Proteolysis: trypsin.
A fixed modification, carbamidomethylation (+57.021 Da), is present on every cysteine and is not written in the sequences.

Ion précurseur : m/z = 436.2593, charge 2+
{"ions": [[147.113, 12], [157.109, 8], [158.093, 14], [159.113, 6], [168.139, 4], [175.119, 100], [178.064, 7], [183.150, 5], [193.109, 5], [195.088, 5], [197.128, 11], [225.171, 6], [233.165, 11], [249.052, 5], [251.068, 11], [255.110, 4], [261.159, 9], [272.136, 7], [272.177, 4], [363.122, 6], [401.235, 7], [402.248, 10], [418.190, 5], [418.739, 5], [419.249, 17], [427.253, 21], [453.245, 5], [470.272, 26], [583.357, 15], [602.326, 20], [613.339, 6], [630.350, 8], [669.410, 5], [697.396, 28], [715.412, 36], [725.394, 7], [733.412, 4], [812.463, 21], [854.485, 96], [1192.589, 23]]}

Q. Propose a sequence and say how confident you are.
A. RLAEINR
Posterior probability: 0.98

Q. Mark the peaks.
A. 157.109 is y1-H2O; 158.093 is y1-NH3; 175.119 is y1; 272.136 is y2-NH3; 402.248 is y3; 427.253 is p-H2O(2+); 453.245 is b4-NH3; 470.272 is b4; 583.357 is b5; 602.326 is y5; 697.396 is b6; 715.412 is y6

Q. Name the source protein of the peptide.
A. Allograft inflammatory factor 1-like (AIF1L, Q9BQI0), residues 25 to 31 (not unique: other genes encoding it, 1).

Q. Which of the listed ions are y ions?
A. y1, y3, y5 and y6.

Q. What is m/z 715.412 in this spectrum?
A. The annotation at m/z 715.412 is y6, which stands for the last 6 residues (LAEINR), charge 1+.